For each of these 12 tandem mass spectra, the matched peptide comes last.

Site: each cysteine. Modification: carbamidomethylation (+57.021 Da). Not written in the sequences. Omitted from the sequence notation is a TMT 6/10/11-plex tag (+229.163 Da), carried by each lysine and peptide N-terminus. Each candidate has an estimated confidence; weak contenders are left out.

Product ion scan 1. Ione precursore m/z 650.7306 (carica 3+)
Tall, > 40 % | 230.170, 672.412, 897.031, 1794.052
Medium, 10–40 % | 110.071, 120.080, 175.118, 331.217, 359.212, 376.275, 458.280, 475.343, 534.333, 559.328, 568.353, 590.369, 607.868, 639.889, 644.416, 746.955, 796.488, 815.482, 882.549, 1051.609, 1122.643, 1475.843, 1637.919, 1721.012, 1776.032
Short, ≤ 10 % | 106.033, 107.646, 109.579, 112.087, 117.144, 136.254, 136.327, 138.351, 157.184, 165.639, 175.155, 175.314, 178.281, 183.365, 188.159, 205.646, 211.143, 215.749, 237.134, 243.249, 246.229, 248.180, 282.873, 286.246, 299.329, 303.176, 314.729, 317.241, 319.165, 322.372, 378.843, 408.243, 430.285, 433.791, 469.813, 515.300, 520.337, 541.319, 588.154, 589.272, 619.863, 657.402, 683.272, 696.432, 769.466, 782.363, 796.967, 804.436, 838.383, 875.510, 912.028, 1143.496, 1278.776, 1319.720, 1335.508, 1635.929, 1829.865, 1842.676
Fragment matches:
  112.087 imm(R-NH3)
  230.170 intact tag
  331.217 a1
  359.212 b1
  376.275 y1
  408.243 y5 2+
  430.285 a2
  458.280 b2
  475.343 y2
  541.319 b3-H2O
  559.328 b3
  568.353 b8 2+
  590.369 y3
  639.889 y9 2+
  644.416 a4
  672.412 b4
  696.432 y10 2+
  746.955 y11 2+
  769.466 b5
  796.488 y12 2+
  815.482 y5
  882.549 b6
  1051.609 y7-NH3
  1278.776 y9
  1475.843 b11
Suggested sequence: EVTLPLPRPQDVK
Certainty: 99%
Other candidates: -
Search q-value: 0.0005; Measured neutral mass: 1949.170 Da; Residues the ladder does not order: P7-R8, P9-Q10

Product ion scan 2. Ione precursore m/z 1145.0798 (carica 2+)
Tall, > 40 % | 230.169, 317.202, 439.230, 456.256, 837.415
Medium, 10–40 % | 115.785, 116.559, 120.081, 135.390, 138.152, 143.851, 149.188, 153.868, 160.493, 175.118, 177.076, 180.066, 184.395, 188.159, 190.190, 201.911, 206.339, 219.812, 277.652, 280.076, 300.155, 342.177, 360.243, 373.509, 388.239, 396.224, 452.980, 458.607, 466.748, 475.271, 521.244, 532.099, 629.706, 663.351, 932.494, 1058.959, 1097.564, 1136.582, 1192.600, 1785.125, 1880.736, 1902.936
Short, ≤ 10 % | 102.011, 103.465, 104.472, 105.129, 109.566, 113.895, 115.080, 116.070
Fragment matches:
  120.081 imm(F)
  175.118 y1
  230.169 intact tag
  317.202 b1
  342.177 y3-NH3
  360.243 a2
  388.239 b2
  439.230 y4-NH3
  456.256 y4
  475.271 b3
  663.351 b5
  837.415 b7
  932.494 b8-H2O
  1097.564 b9
  1192.600 y11
Suggested sequence: SASSTSSLFSSSSQLFPPSR
Certainty: 90%
Other candidates: -
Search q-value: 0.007; Measured neutral mass: 2288.145 Da; Residues the ladder does not order: S4-T5, L8-F9, S10-F16, P17-S19

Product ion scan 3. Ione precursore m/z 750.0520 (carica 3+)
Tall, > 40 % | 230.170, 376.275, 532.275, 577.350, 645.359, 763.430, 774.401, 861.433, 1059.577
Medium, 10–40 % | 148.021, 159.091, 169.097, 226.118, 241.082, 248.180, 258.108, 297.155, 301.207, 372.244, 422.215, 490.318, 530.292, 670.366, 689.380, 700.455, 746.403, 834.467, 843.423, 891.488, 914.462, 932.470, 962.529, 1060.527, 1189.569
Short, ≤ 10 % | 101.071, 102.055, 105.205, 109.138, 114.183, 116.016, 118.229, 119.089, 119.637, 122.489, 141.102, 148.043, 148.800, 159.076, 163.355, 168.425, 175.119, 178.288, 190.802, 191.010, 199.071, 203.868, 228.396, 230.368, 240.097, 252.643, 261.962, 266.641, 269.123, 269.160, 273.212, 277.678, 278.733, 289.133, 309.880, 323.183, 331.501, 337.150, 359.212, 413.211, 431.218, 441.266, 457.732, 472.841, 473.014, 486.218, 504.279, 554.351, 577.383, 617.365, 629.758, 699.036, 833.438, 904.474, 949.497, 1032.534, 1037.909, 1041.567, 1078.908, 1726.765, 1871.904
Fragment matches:
  101.071 imm(Q)
  102.055 imm(E)
  141.102 PA-CO internal
  159.076 SA internal
  159.091 imm(W)
  169.097 PA internal
  226.118 PAG internal
  230.170 intact tag
  240.097 QE-H2O internal
  258.108 QE internal
  273.212 a1
  297.155 PAGA internal
  301.207 b1
  372.244 b2
  376.275 y1
  490.318 y2
  504.279 a3
  530.292 y8 2+
  532.275 b3
  577.350 y3
  617.365 a4
  645.359 b4
  746.403 y4-NH3
  763.430 y4
  774.401 b5
  833.438 a6
  834.467 y5
  843.423 b6-H2O
  861.433 b6
  891.488 y6
  904.474 a7
  914.462 b7-H2O
  932.470 b7
  962.529 y7
  1032.534 a8
  1041.567 y8-H2O
  1059.577 y8
  1060.527 b8
  1189.569 b9
Suggested sequence: AACLESAQEPAGAWSNK
Certainty: 99%
Other candidates: -
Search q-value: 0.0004; Measured neutral mass: 2247.134 Da; Residues the ladder does not order: none

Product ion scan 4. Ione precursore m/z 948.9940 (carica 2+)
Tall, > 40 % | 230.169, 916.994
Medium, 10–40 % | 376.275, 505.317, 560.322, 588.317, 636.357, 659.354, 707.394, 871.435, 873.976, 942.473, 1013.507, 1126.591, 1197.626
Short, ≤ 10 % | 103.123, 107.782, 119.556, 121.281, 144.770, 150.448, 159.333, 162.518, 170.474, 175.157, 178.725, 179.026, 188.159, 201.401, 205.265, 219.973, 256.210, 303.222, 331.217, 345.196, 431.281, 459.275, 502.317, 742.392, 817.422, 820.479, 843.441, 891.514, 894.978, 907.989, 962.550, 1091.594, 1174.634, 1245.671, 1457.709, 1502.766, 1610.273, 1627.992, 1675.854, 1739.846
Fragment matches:
  230.169 intact tag
  303.222 a1
  331.217 b1
  376.275 y1
  431.281 a2
  459.275 b2
  505.317 y2
  560.322 a3
  588.317 b3
  636.357 y3
  659.354 b4
  707.394 y4
  742.392 b5-CH4SO
  820.479 y5
  871.435 b6-CH4SO
  891.514 y6
  916.994 precursor-CH4SO 2+
  942.473 b7-CH4SO
  962.550 y7
  1013.507 b8-CH4SO
  1091.594 y8
  1126.591 b9-CH4SO
  1174.634 y9-CH4SO
  1197.626 b10-CH4SO
  1245.671 y10-CH4SO
  1457.709 b12-CH4SO
  1502.766 y12-CH4SO
Suggested sequence: TQEAM(+15.99)EAALAMEK
Certainty: 99%
Other candidates: -
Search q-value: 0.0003; Measured neutral mass: 1895.973 Da; Residues the ladder does not order: none

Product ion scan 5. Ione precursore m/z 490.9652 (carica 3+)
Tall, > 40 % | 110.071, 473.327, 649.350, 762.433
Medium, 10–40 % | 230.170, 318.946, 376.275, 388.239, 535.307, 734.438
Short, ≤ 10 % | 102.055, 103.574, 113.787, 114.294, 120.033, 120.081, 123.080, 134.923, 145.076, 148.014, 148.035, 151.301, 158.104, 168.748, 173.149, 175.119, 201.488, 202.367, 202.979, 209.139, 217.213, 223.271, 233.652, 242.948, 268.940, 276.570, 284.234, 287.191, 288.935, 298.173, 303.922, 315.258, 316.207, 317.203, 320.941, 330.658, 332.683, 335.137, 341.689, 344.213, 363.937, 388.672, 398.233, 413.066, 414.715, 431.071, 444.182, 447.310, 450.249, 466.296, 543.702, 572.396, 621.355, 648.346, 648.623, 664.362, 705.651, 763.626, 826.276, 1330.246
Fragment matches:
  110.071 imm(H)
  120.081 imm(F)
  230.170 intact tag
  287.191 b1
  376.275 y1
  388.239 b2
  450.249 b6 2+
  473.327 y2
  535.307 b3
  572.396 y3
  621.355 a4
  649.350 b4
  734.438 a5
  762.433 b5
Suggested sequence: GTFNIHVPK
Certainty: 99%
Other candidates: -
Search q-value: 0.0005; Measured neutral mass: 1469.874 Da; Residues the ladder does not order: none

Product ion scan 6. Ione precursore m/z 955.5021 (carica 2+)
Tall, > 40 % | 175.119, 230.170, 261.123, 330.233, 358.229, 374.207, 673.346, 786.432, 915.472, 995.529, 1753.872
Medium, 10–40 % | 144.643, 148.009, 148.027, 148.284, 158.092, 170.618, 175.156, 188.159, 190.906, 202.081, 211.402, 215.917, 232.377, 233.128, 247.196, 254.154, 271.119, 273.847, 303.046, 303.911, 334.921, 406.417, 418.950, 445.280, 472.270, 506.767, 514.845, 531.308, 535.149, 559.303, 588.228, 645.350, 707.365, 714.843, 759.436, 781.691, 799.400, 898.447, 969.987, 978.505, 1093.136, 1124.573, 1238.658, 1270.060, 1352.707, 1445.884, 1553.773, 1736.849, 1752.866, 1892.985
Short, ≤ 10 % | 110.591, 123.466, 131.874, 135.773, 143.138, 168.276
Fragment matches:
  158.092 y1-NH3
  175.119 y1
  230.170 intact tag
  330.233 a1
  358.229 b1
  374.207 PYL internal
  472.270 b2
  531.308 a3
  559.303 b3
  645.350 a4
  673.346 b4
  786.432 b5
  898.447 b6-NH3
  915.472 b6
  978.505 y8-NH3
  995.529 y8
  1124.573 y9
Suggested sequence: QNSNIEPYLVFSNR
Certainty: 99%
Other candidates: -
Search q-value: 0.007; Measured neutral mass: 1908.990 Da; Residues the ladder does not order: P7-N13

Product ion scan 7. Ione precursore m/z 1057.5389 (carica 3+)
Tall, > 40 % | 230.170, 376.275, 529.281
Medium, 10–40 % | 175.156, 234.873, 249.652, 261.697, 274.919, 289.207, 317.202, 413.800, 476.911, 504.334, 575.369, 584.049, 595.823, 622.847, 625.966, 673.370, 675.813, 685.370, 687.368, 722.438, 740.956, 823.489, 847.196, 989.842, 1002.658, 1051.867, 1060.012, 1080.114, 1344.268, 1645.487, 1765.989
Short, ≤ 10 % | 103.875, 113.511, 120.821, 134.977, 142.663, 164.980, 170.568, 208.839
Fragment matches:
  230.170 intact tag
  289.207 a1
  317.202 b1
  376.275 y1
  504.334 y2
  529.281 b3
  575.369 y3
  622.847 b8 2+
  685.370 b5
  687.368 b9 2+
  722.438 y4
  823.489 y5
  1051.867 precursor-NH3 3+
  1060.012 b17 2+
Suggested sequence: SPDGVSKDESSPSQSGDTQTFAQK
Certainty: 90%
Other candidates: -
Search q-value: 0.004; Measured neutral mass: 3169.595 Da; Residues the ladder does not order: P2-D3, G4-V5, S6-D8, S10-D17, T18-Q19

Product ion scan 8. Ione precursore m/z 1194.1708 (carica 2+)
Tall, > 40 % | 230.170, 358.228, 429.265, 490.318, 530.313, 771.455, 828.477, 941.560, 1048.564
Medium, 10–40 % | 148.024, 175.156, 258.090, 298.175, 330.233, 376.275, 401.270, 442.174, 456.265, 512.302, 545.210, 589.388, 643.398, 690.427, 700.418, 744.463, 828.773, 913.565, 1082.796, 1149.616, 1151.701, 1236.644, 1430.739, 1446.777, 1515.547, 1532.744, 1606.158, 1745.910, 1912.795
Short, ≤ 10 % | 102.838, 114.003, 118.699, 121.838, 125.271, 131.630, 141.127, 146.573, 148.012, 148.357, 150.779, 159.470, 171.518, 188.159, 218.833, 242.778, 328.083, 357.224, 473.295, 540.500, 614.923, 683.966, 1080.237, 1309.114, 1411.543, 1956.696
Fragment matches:
  230.170 intact tag
  258.090 PC internal
  298.175 PIS internal
  330.233 a1
  358.228 b1
  376.275 y1
  401.270 a2
  429.265 b2
  473.295 y2-NH3
  490.318 y2
  512.302 b3-H2O
  530.313 b3
  589.388 y3
  643.398 b4
  690.427 y4
  700.418 b5
  771.455 b6
  828.477 b7
  913.565 a8
  941.560 b8
  1048.564 y7
  1149.616 y8
  1151.701 b10
  1236.644 y9
  1446.777 y11
Suggested sequence: QATLGAGLPISTPCTTVNK
Certainty: 99%
Other candidates: -
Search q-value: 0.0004; Measured neutral mass: 2386.327 Da; Residues the ladder does not order: P9-I10, P13-T15

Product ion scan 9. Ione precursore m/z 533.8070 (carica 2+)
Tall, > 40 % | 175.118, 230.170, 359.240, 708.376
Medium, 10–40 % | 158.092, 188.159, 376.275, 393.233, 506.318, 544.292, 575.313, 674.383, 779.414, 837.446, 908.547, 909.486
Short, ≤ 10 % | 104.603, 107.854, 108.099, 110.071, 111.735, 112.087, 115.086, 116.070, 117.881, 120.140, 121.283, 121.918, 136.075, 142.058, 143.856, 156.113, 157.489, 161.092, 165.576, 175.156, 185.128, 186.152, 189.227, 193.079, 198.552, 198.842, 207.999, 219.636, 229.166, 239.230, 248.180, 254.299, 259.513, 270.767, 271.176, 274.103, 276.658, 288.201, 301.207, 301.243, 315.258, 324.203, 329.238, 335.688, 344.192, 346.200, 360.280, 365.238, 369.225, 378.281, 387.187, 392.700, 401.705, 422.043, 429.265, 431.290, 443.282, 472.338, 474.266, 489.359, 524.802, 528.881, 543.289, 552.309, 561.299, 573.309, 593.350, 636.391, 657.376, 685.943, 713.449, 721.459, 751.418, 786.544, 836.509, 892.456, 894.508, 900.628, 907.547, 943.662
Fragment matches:
  112.087 imm(R-NH3)
  136.075 imm(Y)
  158.092 y1-NH3
  175.118 y1
  185.128 AL internal
  230.170 intact tag
  271.176 y2-NH3
  274.103 SDA internal
  288.201 y2
  359.240 y3
  365.238 a1
  387.187 ISDA internal
  393.233 b1
  474.266 y4
  506.318 b2
  524.802 precursor-H2O 2+
  543.289 y5-H2O
  561.299 y5
  593.350 b3
  674.383 y6
  708.376 b4
  751.418 a5
  779.414 b5
Suggested sequence: YISDALR
Certainty: 90%
Other candidates: YLSDALR (5%)
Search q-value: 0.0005; Measured neutral mass: 1065.599 Da; Residues the ladder does not order: none

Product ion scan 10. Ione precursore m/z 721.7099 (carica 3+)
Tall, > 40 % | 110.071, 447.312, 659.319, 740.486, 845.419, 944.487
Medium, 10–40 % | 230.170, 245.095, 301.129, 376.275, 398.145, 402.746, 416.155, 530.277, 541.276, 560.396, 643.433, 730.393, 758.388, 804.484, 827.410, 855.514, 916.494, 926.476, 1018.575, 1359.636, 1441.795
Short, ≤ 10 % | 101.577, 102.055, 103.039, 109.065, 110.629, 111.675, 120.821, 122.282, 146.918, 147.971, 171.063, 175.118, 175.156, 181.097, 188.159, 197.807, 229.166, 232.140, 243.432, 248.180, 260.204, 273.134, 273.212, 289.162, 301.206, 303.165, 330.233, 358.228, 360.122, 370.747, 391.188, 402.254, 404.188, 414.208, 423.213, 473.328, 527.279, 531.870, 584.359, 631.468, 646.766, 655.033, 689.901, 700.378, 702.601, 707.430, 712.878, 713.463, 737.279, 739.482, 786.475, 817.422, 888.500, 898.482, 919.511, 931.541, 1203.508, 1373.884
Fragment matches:
  102.055 imm(E)
  110.071 imm(H)
  230.170 intact tag
  245.095 PM(+15.99) internal
  273.134 HY-CO internal
  301.129 HY internal
  330.233 a1
  358.228 b1
  360.122 DPM(+15.99) internal
  370.747 y5-CH4SO 2+
  376.275 y1
  402.746 y5 2+
  416.155 HYD internal
  447.312 y2
  530.277 b3
  541.276 b8 2+
  560.396 y3
  643.433 y4-CH4SO
  659.319 b4
  700.378 precursor-CH4SO 3+
  707.430 y4
  730.393 a5
  740.486 y5-CH4SO
  758.388 b5
  804.484 y5
  817.422 y12 2+
  827.410 b6-H2O
  845.419 b6
  855.514 y6-CH4SO
  916.494 a7
  919.511 y6
  926.476 b7-H2O
  944.487 b7
  1018.575 y7-CH4SO
  1359.636 b10
Suggested sequence: QGDEVSVHYDPM(+15.99)IAK
Certainty: 99%
Other candidates: -
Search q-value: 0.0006; Measured neutral mass: 2162.108 Da; Residues the ladder does not order: G2-D3

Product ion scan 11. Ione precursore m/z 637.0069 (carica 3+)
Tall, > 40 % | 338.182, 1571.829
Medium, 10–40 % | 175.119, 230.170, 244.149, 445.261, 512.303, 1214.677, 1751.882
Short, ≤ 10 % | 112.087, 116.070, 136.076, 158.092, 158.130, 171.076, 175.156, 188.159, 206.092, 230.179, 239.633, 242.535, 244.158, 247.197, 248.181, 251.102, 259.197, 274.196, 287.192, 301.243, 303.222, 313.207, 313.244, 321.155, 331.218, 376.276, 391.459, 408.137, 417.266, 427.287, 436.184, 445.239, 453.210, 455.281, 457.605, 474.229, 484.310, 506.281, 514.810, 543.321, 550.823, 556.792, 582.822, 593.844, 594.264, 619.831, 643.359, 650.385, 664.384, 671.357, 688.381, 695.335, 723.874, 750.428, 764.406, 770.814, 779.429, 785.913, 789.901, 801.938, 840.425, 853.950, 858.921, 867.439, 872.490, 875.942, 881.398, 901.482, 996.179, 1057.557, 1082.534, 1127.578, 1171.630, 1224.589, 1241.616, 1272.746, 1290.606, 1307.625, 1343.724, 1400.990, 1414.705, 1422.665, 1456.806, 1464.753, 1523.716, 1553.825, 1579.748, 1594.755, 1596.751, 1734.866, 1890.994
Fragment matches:
  112.087 imm(R-NH3)
  136.076 imm(Y)
  158.092 y1-NH3
  175.119 y1
  230.170 intact tag
  303.222 a1
  321.155 y2-NH3
  331.218 b1
  338.182 y2
  408.137 EDY internal
  417.266 a2
  436.184 y3-NH3
  445.261 b2
  453.210 y3
  514.810 b5 2+
  543.321 b6 2+
  619.831 y8 2+
  643.359 a4
  664.384 b8 2+
  671.357 b4
  695.335 y5
  723.874 y10-H2O 2+
  789.901 y11 2+
  881.398 y7
  1214.677 b7
  1456.806 b9
  1464.753 y10
  1553.825 b10-H2O
  1571.829 b10
Suggested sequence: TNPEKGEIEDYR
Certainty: 99%
Other candidates: -
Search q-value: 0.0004; Measured neutral mass: 1907.999 Da; Residues the ladder does not order: P3-E4

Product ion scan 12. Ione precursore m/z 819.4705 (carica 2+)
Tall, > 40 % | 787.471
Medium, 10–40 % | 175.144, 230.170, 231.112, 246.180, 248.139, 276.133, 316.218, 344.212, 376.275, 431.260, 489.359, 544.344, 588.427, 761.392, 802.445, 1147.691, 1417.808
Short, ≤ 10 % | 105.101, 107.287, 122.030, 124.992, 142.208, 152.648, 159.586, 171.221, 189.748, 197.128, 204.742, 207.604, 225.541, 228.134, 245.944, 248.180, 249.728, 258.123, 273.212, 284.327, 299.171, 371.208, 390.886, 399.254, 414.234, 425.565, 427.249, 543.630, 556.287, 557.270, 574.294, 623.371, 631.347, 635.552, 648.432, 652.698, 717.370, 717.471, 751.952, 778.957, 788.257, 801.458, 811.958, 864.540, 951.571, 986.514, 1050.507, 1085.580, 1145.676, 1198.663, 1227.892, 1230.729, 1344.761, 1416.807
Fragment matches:
  230.170 intact tag
  316.218 a1
  344.212 b1
  376.275 y1
  427.249 b2-CH4SO
  489.359 y2
  588.427 y3
  623.371 b4-CH4SO
  717.471 y4
  787.471 precursor-CH4SO 2+
  864.540 y5
  951.571 y6
  986.514 b7-CH4SO
  1050.507 b7
  1085.580 b8-CH4SO
  1147.691 y8
  1198.663 b9-CH4SO
  1230.729 y9-CH4SO
Suggested sequence: NM(+15.99)PVSFEVIK
Certainty: 99%
Other candidates: -
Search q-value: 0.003; Measured neutral mass: 1636.926 Da; Residues the ladder does not order: P3-V4

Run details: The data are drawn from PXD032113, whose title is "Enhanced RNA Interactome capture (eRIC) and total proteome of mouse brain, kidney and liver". Organism of origin: Mus musculus. Protein cleavage by trypsin. Which instrument? Orbitrap Fusion Lumos.